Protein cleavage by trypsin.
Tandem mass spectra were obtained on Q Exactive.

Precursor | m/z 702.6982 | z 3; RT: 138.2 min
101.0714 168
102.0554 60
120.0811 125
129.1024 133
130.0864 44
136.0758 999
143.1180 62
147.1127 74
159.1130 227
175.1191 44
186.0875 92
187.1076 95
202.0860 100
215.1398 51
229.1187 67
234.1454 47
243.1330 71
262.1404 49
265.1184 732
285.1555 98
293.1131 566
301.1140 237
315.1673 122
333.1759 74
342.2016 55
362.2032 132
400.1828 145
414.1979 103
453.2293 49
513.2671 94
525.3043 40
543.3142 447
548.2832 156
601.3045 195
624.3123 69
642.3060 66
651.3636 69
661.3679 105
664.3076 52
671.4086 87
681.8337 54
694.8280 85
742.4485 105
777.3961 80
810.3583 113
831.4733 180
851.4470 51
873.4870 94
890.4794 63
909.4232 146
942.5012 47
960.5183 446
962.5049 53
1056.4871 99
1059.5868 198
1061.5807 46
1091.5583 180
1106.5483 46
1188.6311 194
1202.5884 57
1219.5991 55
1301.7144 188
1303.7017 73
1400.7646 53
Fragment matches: nothing assigned
Rank 1: none found
Observed mass: 2105.073 Da